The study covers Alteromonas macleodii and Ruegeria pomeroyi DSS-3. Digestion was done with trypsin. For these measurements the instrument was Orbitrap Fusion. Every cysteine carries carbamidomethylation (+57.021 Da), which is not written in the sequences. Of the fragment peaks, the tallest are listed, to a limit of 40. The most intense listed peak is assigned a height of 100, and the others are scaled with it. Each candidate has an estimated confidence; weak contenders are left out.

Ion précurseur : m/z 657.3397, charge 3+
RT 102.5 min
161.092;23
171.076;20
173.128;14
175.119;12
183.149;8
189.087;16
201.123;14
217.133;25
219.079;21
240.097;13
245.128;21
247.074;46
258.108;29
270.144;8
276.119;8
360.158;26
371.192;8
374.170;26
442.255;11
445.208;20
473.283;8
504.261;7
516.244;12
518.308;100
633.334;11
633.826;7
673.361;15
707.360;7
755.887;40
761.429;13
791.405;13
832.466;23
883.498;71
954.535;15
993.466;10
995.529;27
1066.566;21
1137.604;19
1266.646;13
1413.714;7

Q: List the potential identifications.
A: {"TSSLAPFEAAYAKDPVFR": "99%"}

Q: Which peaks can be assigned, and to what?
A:
175.119,y1
518.308,y4
633.334,y5
761.429,y6
832.466,y7
995.529,y8
1066.566,y9
1137.604,y10
1266.646,y11
633.826,y11²⁺
1413.714,y12
707.360,y12²⁺
755.887,y13²⁺
791.405,y14²⁺
189.087,b2
276.119,b3
171.076,b2-H2O
258.108,b3-H2O
371.192,b4-H2O
161.092,a2
173.128,int. SL-CO
201.123,int. SL
217.133,int. PF-CO
245.128,int. PF
374.170,int. PFE
445.208,int. APFE
516.244,int. PFEAA

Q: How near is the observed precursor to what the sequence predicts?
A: theoretical_mz=657.3388; error=+1.4 ppm.

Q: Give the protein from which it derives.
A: Sulfite reductase, putative (SPO2634, Q5LQ62, Ruegeria pomeroyi), residues 299 to 316.